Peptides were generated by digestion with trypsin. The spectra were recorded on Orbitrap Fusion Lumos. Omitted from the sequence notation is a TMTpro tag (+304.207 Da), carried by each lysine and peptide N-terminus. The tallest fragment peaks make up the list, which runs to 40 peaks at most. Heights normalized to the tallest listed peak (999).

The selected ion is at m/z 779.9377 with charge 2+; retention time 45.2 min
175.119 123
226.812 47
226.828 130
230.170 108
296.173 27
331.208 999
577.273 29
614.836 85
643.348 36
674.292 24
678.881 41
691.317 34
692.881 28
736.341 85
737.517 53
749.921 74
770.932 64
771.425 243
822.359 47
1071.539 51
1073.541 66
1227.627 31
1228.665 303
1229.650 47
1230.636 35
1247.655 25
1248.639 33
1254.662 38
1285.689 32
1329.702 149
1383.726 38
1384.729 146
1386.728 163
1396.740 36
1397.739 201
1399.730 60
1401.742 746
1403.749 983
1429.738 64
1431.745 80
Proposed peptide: KMNMDGVR 99%
Monoisotopic mass: 1557.8616 Da | Precursor mass error: -0.5 ppm | Bond coverage: 6 of 7 | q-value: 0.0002 | Precursor neutral mass: 1557.861 Da
Fragment ions: y1 = 175.119 | y3 = 331.208 | y5 = 577.273 | y6 = 691.317 | y7 = 822.359 | b1 = 737.517 | b5 = 1228.665 | b5^2+ = 614.836 | b6 = 1285.689 | b6^2+ = 643.348 | b7^2+ = 692.881 | y6-NH3 = 674.292 | precursor-H2O^2+ = 770.932 | precursor-NH3^2+ = 771.425